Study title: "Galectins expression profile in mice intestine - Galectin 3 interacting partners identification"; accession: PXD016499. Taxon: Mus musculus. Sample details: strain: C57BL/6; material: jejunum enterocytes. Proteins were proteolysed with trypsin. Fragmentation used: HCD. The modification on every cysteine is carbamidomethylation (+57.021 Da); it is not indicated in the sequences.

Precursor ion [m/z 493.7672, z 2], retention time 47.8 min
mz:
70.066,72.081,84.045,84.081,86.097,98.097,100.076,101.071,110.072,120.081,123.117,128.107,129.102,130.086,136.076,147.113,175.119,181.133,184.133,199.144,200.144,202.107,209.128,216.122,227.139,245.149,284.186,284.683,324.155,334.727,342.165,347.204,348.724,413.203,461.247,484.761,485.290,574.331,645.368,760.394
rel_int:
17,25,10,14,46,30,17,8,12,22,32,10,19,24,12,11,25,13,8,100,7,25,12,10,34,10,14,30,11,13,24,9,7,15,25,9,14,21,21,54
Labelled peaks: y1 +R at 175.12 | y3 +AT at 347.20 | y4 +N at 461.25 | y5 +L at 574.33 | y6 +A at 645.37 | y7 +D at 760.39 | b2 +(+26)-VT at 227.14 | b3 +D at 342.17 | b4 +A at 413.20 | b2-18 at 209.13 | b3-18 at 324.16 | a1 at 98.10 | a2 at 199.14 | precursor-18^2 at 484.76 | immonium V at 72.08 | immonium L/I at 86.10
Best hit: (+26)-VTDALNATR (85%)
Monoisotopic mass: 985.5193 Da
Explained intensity: 56%
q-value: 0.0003
From protein: 60 kDa heat shock protein, mitochondrial (Hspd1, P63038)
Location: 421-429
Protein's organism: Mus musculus
Measured neutral mass: 985.520 Da
Order taken from the database: V1-T2, A7-T8